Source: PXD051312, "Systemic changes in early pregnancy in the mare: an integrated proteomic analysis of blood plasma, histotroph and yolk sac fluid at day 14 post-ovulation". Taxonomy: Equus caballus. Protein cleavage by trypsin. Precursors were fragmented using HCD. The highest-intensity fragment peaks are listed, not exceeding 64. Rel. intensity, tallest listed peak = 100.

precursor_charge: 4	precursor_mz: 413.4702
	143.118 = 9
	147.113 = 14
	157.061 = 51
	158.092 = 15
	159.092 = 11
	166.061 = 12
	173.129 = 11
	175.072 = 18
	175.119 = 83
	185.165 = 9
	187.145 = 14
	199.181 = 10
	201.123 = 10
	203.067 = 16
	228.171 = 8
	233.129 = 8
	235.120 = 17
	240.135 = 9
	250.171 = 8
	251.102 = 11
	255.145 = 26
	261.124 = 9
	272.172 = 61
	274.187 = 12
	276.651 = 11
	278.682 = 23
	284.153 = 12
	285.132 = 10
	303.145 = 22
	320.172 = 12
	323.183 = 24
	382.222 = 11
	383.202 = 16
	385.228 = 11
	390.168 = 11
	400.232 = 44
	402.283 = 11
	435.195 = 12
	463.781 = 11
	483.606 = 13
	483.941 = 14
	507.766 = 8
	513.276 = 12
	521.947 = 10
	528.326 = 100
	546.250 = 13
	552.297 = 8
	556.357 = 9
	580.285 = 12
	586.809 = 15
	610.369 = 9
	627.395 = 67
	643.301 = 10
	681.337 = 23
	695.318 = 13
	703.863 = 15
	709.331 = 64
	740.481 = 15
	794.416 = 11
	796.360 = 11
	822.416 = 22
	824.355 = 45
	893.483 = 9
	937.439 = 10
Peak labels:
y_4	528.326
y_1	175.119
y_5	627.395
y_2	272.172
y_3	400.232
y_2-NH3	255.145
a_2	175.072
y_3-NH3	383.202
b_2	203.067
y_1-NH3	158.092
y_6	740.481
y_11^3+ iso1	483.941
y_11^3+	483.606
internal YRPY	580.285
internal YR	320.172
y_3-H2O	382.222
internal PYE	390.168
y_12^3+	521.947
internal PY	261.124
y_5-NH3	610.369
internal VK	228.171
internal PY-CO	233.129
Top hit: SDYRPYEIVKQPR
Conf.: confident, 99%
PTMs: none; Monoisotopic mass: 1649.8526 Da; Precursor mass error: -0.5 ppm; Explained intensity: 47%; Bond coverage: 8 of 12; Protein: Stabilizer of axonemal microtubules 2 (LOC100067745, A0A9L0R239); Protein's organism: Equus caballus; Observed mass: 1649.852 Da; Stretches of unproven order: Y3-E7